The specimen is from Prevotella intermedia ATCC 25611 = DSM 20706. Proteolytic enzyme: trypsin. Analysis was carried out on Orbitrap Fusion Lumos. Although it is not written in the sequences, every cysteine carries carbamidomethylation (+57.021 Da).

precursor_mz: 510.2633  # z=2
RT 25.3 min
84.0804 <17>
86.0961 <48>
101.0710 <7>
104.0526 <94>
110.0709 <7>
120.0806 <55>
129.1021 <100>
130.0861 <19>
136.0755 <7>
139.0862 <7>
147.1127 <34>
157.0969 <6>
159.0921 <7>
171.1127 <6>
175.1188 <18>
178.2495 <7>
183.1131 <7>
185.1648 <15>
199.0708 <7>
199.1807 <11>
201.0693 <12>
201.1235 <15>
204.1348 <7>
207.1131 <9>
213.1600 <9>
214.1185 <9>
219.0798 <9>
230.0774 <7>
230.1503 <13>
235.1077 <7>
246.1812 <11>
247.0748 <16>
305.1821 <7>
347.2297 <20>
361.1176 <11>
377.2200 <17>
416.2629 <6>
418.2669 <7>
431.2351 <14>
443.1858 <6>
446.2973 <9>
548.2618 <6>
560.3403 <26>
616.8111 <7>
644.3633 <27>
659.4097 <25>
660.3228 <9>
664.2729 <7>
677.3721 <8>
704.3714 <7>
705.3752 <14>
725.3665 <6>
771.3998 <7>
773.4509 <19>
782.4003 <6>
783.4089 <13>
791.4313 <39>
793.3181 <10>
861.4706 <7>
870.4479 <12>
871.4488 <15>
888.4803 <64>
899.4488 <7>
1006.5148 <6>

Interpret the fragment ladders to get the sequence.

The precursor has m/z 510.2633 and charge 2+, which gives a neutral mass of 1018.512 Da.

y-ion series, C-terminus onward, starting at 19.018 (water plus a proton):
y1 147.1127: +128.0949 = K
y2 246.1812: +99.0685 = V
y3 347.2297: +101.0485 = T
y4 446.2973: +99.0676 = V
y5 560.3403: +114.0430 = N
y6 659.4097: +99.0694 = V
y7 773.4509: +114.0412 = N
y8 888.4803: +115.0294 = a gap consistent with D
Gap from the last y ion to MH+: 131.04 = M

b ladder, starting at 1.007 for a proton, read from the N-terminus:
b2 247.0748: +246.0675 = a gap consistent with D + M
b3 361.1176: +114.0428 = N

These steps get as far as M(115.0294 Da)NVNVTVK, leaving the gaps open.

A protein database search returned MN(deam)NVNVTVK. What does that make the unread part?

N(deam) accounts for the 115.0294 gap (calc. 115.027).
Calculated mass 1018.512 Da; observed 1018.512 Da.

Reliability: secure, 99%
Labelled peaks: imm K-NH3 84.0804, imm M 104.0526, y1-H2O 129.1021, y1-NH3 130.0861, y1 147.1127, a2 219.0798, y2 246.1812, b2 247.0748, y3 347.2297, b3 361.1176, int. N(deam)NVN 443.1858, y4 446.2973, y5 560.3403, y6 659.4097, y7 773.4509, y8-NH3 871.4488, y8 888.4803